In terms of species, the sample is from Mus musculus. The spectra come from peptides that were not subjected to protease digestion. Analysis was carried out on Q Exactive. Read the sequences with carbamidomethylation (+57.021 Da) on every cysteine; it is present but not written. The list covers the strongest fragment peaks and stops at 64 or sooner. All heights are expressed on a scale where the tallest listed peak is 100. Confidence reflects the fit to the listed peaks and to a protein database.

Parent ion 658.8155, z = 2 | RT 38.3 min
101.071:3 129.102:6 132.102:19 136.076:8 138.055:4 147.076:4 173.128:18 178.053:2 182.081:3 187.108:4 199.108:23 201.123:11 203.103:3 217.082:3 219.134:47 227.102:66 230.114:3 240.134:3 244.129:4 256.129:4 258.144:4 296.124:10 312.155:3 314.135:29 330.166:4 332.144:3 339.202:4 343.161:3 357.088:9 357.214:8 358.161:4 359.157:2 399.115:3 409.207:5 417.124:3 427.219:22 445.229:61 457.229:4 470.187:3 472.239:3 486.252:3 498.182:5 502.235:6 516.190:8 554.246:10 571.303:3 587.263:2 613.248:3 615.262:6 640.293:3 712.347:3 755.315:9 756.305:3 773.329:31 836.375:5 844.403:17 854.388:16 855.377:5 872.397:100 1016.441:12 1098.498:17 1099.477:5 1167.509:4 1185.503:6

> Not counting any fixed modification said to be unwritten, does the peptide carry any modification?
No, there is none to report.

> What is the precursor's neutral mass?
Computed: 1315.616 Da. Method: (m/z − 1.00728) × 2.

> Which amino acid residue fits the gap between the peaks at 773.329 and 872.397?
Gap: 99.068 | Match: valine (V) | Residue mass: 99.068

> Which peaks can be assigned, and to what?
132.102 → y1
219.134 → y2
445.229 → y4
258.144 → b2
357.214 → b3
486.252 → b4
773.329 → b7
872.397 → b8
1098.498 → b10
201.123 → y2-18
330.166 → y3-18
427.219 → y4-18
240.134 → b2-18
339.202 → b3-18
640.293 → b6-18
755.315 → b7-18
756.305 → b7-17
854.388 → b8-18
855.377 → b8-17
1167.509 → b11-18
844.403 → a8
199.108 → int(PE-28)
217.082 → int(ES)
227.102 → int(PE)
296.124 → int(PES-18)
312.155 → int(DVP)
314.135 → int(PES)
358.161 → int(EVE)
417.124 → int(EGDD)

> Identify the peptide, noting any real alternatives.
KEVEGDDVPESI
Assignment confidence: 0.99

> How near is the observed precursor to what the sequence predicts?
+1.6 ppm, based on a calculated m/z of 658.8144.

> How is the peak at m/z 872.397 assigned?
m/z 872.397 is identified as b8, representing the first 8 residues (KEVEGDDV), charge 1+.

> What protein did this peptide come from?
Heterogeneous nuclear ribonucleoprotein U-like protein 2 (Hnrnpul2, Q00PI9), residues 575 to 586.

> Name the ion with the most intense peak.
m/z 872.397 = b8; the first 8 residues (KEVEGDDV), charge 1+.